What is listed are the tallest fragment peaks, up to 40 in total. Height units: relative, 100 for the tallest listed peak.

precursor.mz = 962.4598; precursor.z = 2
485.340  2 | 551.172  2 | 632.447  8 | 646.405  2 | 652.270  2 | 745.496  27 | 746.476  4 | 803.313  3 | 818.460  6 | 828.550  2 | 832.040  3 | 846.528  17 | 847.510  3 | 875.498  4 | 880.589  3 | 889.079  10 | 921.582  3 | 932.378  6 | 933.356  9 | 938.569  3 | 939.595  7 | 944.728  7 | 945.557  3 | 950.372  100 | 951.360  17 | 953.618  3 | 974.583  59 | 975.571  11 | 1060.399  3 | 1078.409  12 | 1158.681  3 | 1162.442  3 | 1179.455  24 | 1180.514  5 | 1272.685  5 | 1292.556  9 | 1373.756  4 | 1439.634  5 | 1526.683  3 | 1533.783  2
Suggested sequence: VGKLSFITQPSNTC[Carbamidomethyl]ENE
How sure: 0.99
Formula: C81H130N22O30S | Theoretical neutral mass: 1922.9044 Da | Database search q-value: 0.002 | Order not shown by the fragments: V1-L4, P10-S11, E15-E17
Peak annotations: {"950.372": "y8", "974.583": "b9", "1179.455": "y10", "846.528": "b8", "1078.409": "y9", "1292.556": "y11", "1272.685": "b12", "1439.634": "y12", "1373.756": "b13", "1526.683": "y13", "1158.681": "b11", "1162.442": "y10-NH3", "1060.399": "y9-H2O", "1533.783": "b14", "551.172": "y4"}

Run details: Sample conditions: run type: standard; material: synthetic tryptic peptide pool. Fragmentation: CID; instrument: Orbitrap Fusion ETD. Sample: chemically synthesised peptides.